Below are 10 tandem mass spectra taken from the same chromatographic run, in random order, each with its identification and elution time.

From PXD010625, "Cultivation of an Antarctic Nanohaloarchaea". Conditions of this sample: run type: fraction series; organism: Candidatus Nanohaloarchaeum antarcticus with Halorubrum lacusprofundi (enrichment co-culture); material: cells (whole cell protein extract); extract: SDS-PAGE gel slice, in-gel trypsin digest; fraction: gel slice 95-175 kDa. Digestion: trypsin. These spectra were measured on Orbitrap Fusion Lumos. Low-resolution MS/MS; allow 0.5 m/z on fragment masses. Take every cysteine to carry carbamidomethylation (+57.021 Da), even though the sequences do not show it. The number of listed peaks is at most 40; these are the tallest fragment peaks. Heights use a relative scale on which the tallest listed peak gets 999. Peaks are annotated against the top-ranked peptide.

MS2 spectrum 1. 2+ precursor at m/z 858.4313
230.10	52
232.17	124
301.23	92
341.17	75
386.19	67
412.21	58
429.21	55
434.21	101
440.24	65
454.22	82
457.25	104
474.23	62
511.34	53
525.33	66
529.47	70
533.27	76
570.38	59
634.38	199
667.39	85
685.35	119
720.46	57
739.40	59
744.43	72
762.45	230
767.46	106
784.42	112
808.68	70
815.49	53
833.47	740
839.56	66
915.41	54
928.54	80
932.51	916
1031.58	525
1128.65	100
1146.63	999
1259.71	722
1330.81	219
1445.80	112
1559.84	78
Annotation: {"232.17": "y2+", "386.19": "b4+", "429.21": "a5+", "434.21": "y4+", "440.24": "b5-NH3+", "457.25": "b5+", "533.27": "y5+", "570.38": "b6+", "634.38": "y6+", "667.39": "b7-H2O+", "685.35": "b7+", "744.43": "y7-H2O+", "762.45": "y7+", "767.46": "b8-NH3+", "784.42": "b8+", "815.49": "y8-H2O+", "833.47": "y8+", "915.41": "y9-NH3+", "932.51": "y9+", "1031.58": "y10+", "1128.65": "y11-H2O+", "1146.63": "y11+", "1259.71": "y12+", "1330.81": "y13+", "1445.80": "y14+", "1559.84": "y15+"}
Proposed peptide: GVNDALDVVAQTVSDGR [confident, 99%]
Recorded at 37.3 min

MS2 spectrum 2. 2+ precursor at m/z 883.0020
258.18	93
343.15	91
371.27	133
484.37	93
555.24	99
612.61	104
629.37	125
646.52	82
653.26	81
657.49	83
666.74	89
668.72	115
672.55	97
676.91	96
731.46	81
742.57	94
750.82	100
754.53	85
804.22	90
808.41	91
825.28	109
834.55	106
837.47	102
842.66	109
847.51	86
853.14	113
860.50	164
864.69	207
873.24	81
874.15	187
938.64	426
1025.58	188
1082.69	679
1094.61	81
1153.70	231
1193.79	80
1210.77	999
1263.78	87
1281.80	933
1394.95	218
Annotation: {"258.18": "b3+", "371.27": "b4+", "484.37": "b5+", "555.24": "b6+", "629.37": "y7+", "742.57": "y8+", "754.53": "y17++", "847.51": "y19++", "874.15": "parent-H2O++", "938.64": "y10+", "1025.58": "y11+", "1082.69": "y12+", "1153.70": "y13+", "1193.79": "y14-NH3+", "1210.77": "y14+", "1263.78": "y15-H2O+", "1281.80": "y15+", "1394.95": "y16+"}
Proposed peptide: AADLLAGAGSPVILAGGGVR [confident, 99%]
Recorded at 36.7 min

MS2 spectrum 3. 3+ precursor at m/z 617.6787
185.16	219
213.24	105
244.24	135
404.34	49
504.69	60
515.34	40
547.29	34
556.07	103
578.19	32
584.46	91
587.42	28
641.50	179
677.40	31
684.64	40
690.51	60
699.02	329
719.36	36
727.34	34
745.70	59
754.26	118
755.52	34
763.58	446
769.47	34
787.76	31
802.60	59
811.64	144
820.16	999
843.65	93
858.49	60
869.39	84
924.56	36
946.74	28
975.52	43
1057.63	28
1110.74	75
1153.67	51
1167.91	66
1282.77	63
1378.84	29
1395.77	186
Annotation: {"185.16": "a2+", "213.24": "b2+", "244.24": "y2+", "556.07": "y10++", "584.46": "y11++", "641.50": "y12++", "699.02": "y13++", "763.58": "y14++", "820.16": "y15++", "843.65": "y7+", "869.39": "y16++", "1110.74": "y10+", "1167.91": "y11+", "1378.84": "y13-H2O+"}
Proposed peptide: LVIEDNGPGITKEQLPK [confident, 99%]
Recorded at 29.6 min

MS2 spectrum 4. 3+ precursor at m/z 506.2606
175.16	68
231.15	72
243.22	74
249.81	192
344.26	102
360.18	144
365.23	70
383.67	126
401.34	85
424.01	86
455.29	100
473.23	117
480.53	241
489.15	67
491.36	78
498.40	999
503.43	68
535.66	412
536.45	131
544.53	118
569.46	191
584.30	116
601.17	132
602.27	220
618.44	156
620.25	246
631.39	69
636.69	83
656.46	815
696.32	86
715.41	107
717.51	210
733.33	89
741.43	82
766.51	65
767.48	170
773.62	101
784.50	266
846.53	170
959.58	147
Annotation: {"175.16": "y1+", "243.22": "b2-H2O+", "249.81": "y4++", "344.26": "b3-H2O+", "401.34": "y3+", "473.23": "b4-H2O+", "491.36": "b4+", "498.40": "y4+", "569.46": "y5+", "602.27": "b5-H2O+", "620.25": "b5+", "656.46": "y6+", "733.33": "b6+", "766.51": "y7-H2O+", "767.48": "y7-NH3+", "784.50": "y7+"}
Proposed peptide: EMTEEIQSAPLLR [confident, 99%]
Recorded at 32.8 min

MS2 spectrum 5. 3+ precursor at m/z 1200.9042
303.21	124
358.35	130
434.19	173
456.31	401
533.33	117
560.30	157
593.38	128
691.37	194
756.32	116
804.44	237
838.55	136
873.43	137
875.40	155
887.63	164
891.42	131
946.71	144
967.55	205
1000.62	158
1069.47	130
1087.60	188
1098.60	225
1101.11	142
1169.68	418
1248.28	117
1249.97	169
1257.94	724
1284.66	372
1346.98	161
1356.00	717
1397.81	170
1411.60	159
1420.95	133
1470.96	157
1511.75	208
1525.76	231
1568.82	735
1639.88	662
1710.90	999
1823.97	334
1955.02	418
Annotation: {"303.21": "b4+", "434.19": "b5+", "456.31": "y4+", "533.33": "b6+", "593.38": "y5+", "756.32": "y13++", "838.55": "y7+", "873.43": "b9-H2O+", "891.42": "b9+", "967.55": "y8+", "1087.60": "b11+", "1098.60": "y9+", "1101.11": "y20++", "1169.68": "y10+", "1257.94": "y23++", "1284.66": "y11+", "1346.98": "y25-H2O++", "1356.00": "y25++", "1397.81": "y12+", "1470.96": "y27++", "1511.75": "y13+", "1525.76": "y28-H2O++", "1568.82": "y14+", "1639.88": "y15+", "1710.90": "y16+", "1823.97": "y17+", "1955.02": "y18+"}
Proposed peptide: SSGAMVQTEPVPTDFVMIAAGNLDAMENMHPALR [confident, 99%]
Recorded at 43.8 min

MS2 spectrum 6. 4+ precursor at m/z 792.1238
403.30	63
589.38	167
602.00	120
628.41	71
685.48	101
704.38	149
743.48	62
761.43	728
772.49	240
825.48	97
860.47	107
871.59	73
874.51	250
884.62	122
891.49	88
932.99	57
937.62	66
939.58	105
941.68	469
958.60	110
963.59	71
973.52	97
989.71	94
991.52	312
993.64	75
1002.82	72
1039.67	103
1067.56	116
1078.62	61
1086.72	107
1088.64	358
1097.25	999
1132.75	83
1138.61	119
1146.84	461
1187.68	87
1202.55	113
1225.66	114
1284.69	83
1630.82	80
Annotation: {"403.30": "y3+", "589.38": "y5+", "628.41": "b17+++", "704.38": "y6+", "743.48": "y7-H2O+", "761.43": "y7+", "860.47": "b8+", "874.51": "y8+", "884.62": "b16++", "941.68": "b17++", "963.59": "a9+", "973.52": "y9+", "991.52": "b9+", "1039.67": "y19++ or b19++", "1088.64": "y10+", "1097.25": "b20++", "1146.84": "b21++", "1187.68": "y11+", "1284.69": "y12+", "1630.82": "b15+"}
Proposed peptide: TSDALRESMPDEANIHNPVDVIGDADVER [confident, 99%]
Recorded at 32.8 min

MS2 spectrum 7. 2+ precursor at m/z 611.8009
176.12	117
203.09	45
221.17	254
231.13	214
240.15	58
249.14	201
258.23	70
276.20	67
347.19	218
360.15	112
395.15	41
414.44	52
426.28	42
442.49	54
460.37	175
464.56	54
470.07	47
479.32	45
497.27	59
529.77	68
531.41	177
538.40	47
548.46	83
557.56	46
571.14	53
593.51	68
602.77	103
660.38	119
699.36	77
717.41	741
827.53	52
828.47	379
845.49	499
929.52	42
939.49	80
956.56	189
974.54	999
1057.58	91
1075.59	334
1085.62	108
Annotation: {"221.17": "a2+", "231.13": "b2-H2O+", "249.14": "b2+", "258.23": "y2-H2O+", "276.20": "y2+", "347.19": "y3+", "360.15": "b3-H2O+", "414.44": "y8-H2O++", "460.37": "y4+", "531.41": "y5+", "538.40": "y10++", "602.77": "parent-H2O++", "660.38": "y6+", "699.36": "y7-H2O+", "717.41": "y7+", "827.53": "y8-H2O+", "828.47": "y8-NH3+", "845.49": "y8+", "929.52": "b9-H2O+", "956.56": "y9-H2O+", "974.54": "y9+", "1057.58": "y10-H2O+", "1075.59": "y10+"}
Proposed peptide: FTEQGEAIAEK [confident, 99%]
Recorded at 24.4 min

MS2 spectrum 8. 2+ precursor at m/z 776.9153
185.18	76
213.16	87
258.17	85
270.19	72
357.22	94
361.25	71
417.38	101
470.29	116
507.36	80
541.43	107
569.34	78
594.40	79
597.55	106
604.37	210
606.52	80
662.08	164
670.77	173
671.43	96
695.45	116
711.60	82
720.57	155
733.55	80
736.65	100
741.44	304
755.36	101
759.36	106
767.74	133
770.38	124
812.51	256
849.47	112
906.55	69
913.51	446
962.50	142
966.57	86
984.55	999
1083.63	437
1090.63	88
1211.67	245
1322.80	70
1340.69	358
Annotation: {"185.18": "a2+", "213.16": "b2+", "361.25": "y3+", "470.29": "b4+", "541.43": "a5+", "569.34": "b5+", "604.37": "y5+", "606.52": "y11++", "662.08": "y12-H2O++", "670.77": "y12++", "711.60": "y13-H2O++", "720.57": "y13++", "741.44": "y6+ or b7+", "767.74": "parent-H2O++", "812.51": "y7+ or b8+", "913.51": "y8+", "966.57": "y9-H2O+", "984.55": "y9+", "1083.63": "y10+", "1211.67": "y11+", "1322.80": "y12-H2O+", "1340.69": "y12+"}
Proposed peptide: IVEQVATAHGWSVR [confident, 99%]
Recorded at 28.5 min

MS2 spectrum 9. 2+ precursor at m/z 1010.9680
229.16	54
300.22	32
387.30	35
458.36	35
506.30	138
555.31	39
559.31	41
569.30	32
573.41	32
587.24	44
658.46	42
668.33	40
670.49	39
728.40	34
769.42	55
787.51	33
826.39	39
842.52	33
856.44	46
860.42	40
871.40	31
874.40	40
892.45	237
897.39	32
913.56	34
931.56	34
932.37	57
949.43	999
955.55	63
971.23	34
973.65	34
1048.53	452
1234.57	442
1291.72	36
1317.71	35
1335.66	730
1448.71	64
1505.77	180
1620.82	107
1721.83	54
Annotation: {"229.16": "b2+", "300.22": "b3+", "506.30": "y4+", "555.31": "b6-H2O+", "573.41": "b6+", "658.46": "a7+", "769.42": "b8-H2O+", "787.51": "b8+", "874.40": "y8-H2O+", "892.45": "y8+", "931.56": "y9-H2O+", "932.37": "y9-NH3+", "949.43": "y9+", "955.55": "b9-H2O+", "973.65": "b9+", "1048.53": "y10+", "1234.57": "y11+", "1317.71": "y12-H2O+", "1335.66": "y12+", "1448.71": "y13+", "1505.77": "y14+", "1620.82": "y15+", "1721.83": "y16+"}
Proposed peptide: VEATDGITWVGPSSDAMER [confident, 99%]
Recorded at 33.7 min

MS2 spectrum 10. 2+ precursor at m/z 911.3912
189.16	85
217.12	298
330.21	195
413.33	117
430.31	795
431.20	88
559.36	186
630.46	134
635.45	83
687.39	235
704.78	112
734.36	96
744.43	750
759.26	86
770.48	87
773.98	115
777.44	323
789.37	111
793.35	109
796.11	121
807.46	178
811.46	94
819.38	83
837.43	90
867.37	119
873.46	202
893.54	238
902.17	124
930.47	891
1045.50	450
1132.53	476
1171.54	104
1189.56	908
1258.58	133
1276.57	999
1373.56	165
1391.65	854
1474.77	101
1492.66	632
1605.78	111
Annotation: {"189.16": "a2+", "217.12": "b2+", "330.21": "b3+", "413.33": "b4-H2O+ or y4-NH3+", "430.31": "y4+", "559.36": "y5+", "630.46": "y6+", "687.39": "y7+", "744.43": "y8+", "759.26": "b8-H2O+", "777.44": "b8+", "873.46": "y9+", "930.47": "y10+", "1045.50": "y11+", "1132.53": "y12+", "1171.54": "y13-H2O+", "1189.56": "y13+", "1258.58": "y14-H2O+", "1276.57": "y14+", "1373.56": "y15-H2O+", "1391.65": "y15+", "1492.66": "y16+", "1605.78": "y17+"}
Proposed peptide: SELTDSGSDGEGGAEPSAR [confident, 99%]
Recorded at 22.9 min